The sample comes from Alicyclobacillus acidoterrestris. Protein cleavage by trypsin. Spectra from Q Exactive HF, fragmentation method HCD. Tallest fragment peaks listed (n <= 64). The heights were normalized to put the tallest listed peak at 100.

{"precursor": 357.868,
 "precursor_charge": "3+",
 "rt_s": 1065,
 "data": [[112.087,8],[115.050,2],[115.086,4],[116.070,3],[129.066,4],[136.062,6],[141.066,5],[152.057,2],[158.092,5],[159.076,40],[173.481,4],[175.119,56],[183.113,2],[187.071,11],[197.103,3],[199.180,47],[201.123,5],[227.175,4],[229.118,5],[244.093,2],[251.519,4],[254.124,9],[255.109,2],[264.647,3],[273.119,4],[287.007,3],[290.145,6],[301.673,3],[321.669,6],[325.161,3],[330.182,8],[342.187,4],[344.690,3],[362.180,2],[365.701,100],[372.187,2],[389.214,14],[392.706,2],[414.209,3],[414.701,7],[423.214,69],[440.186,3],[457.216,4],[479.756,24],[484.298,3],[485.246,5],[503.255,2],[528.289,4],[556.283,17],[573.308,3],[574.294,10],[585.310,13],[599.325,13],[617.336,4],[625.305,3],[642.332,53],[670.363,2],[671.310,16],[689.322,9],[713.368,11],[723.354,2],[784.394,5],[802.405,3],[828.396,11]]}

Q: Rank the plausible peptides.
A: LIDAGGRVDR - 99%

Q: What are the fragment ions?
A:
* 112.087 = Imm-R-17
* 115.050 = internal GG
* 129.066 = internal AG
* 158.092 = y_1-17
* 159.076 = internal DA-28
* 175.119 = y_1
* 187.071 = internal DA
* 199.180 = a_2
* 201.123 = internal ID-28
* 227.175 = b_2
* 229.118 = internal ID
* 244.093 = internal DAG
* 264.647 = y_4-17^2
* 273.119 = y_2-17
* 290.145 = y_2
* 301.673 = y_5^2
* 321.669 = y_6-17^2
* 330.182 = y_6^2
* 342.187 = internal AGGR
* 365.701 = y_7^2
* 372.187 = y_3-17
* 389.214 = y_3
* 414.209 = y_8-18^2
* 414.701 = y_8-17^2
* 423.214 = y_8^2
* 479.756 = y_9^2
* 528.289 = y_4-17
* 585.310 = y_5-17
* 642.332 = y_6-17
* 713.368 = y_7-17
* 828.396 = y_8-17